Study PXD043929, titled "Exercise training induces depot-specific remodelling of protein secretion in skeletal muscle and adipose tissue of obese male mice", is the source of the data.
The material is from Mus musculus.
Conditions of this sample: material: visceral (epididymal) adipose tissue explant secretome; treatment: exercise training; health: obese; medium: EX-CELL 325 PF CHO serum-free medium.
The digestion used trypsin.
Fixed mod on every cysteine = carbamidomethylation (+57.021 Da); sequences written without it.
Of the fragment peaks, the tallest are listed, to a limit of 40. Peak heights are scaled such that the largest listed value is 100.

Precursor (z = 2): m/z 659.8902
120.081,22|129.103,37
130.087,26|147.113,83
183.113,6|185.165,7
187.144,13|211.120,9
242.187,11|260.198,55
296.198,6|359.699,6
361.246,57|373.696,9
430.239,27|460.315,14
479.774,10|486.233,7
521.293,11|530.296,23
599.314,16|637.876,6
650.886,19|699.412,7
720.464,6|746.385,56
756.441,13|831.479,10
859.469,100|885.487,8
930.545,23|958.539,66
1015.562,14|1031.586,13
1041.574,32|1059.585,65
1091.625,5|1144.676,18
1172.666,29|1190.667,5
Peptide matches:
  AREEIFLVTLK - 99%
PTMs: none; Theoretical neutral mass: 1317.7656 Da; Species: Mus musculus
Annotated peaks: immonium F (120.081), y1-18 (129.103), y1-17 (130.087), y1 (147.113), b2-17 (211.120), y2-18 (242.187), y2 (260.198), y3 (361.246), b6^2+ (373.696), b7^2+ (430.239), y4 (460.315), b8^2+ (479.774), b4 (486.233), b9-18^2+ (521.293), b9^2+ (530.296), b5 (599.314), prec-18^2+ (650.886), y6 (720.464), b6 (746.385), a7 (831.479), b7 (859.469), a8 (930.545), b8 (958.539), a9 (1031.586), b9-18 (1041.574), b9 (1059.585), a10 (1144.676), b10 (1172.666)